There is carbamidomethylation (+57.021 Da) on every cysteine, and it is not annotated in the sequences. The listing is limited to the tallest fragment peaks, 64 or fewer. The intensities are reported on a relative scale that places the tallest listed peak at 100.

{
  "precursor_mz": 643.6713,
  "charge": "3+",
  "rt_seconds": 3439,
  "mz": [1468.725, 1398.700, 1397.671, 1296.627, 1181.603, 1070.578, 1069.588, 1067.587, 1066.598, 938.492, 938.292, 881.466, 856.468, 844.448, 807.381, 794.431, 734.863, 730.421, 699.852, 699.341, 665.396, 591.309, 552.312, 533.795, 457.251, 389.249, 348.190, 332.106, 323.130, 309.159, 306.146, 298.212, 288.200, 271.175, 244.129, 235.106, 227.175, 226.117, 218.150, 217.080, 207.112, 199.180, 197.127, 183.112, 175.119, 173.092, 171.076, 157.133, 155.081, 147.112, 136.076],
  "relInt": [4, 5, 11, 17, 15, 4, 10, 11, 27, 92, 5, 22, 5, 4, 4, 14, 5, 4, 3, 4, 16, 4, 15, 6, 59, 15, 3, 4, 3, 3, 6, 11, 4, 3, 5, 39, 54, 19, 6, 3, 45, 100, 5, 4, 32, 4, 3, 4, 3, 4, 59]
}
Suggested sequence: LLAYATDDKGSELYTIR
Probability correct: 99%
Modifications: none
Monoisotopic mass: 1927.9891 Da
Explained intensity: 80%
Specificity: one end was not made by the enzyme
What each peak is: y(1) (175.119), y(2) (288.200), y(3) (389.249), y(4) (552.312), y(5) (665.396), y(6) (794.431), y(7) (881.466), y(8) (938.492), y(9) (1066.598), y(9)^2+ (533.795), y(10) (1181.603), y(10)^2+ (591.309), y(11) (1296.627), y(12) (1397.671), y(12)^2+ (699.341), y(13) (1468.725), y(13)^2+ (734.863), b(2) (227.175), b(3) (298.212), y(2)-NH3 (271.175), y(14)-H2O^2+ (807.381), a(2) (199.180), internal-AT-H2O (155.081), internal-AT (173.092), internal-AY-CO (207.112), internal-TD (217.080), internal-AY (235.106), internal-DK (244.129), internal-AYA (306.146), internal-TDD (332.106), internal-LAY (348.190), immonium Y (136.076)

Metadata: Material from Hyphomicrobium sp. MC8b was analysed. Sample details: strain: MC8b; material: cells; medium: mineral minimal medium; time: exponential phase; genome: PRJEB40967. Proteolytic enzyme: trypsin. Instrument | Q Exactive HF.